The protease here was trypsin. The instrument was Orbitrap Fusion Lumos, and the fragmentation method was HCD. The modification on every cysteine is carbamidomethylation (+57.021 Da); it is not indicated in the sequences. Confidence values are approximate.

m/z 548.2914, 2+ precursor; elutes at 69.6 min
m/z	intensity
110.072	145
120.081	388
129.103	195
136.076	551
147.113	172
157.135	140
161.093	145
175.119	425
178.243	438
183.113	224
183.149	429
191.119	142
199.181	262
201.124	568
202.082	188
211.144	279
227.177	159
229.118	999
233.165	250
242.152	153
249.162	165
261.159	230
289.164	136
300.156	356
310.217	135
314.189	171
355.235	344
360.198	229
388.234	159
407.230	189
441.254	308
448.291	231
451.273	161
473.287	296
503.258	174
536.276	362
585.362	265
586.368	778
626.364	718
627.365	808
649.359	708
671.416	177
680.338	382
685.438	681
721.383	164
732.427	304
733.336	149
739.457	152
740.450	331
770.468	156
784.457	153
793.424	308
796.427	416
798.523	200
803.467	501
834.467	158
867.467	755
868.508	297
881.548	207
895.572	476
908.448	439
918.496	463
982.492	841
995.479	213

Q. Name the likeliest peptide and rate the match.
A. IDAFLEM(ox)IK (very strong)

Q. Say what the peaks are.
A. {"229.118": "b2", "982.492": "y8", "867.467": "y7", "649.359": "y5", "201.124": "a2", "803.467": "y7-CH4SO", "918.496": "y8-CH4SO", "796.427": "y6", "120.081": "immonium F", "536.276": "y4", "300.156": "b3", "732.427": "y6-CH4SO", "585.362": "y5-CH4SO", "129.103": "y1-H2O", "407.230": "y3", "147.113": "y1"}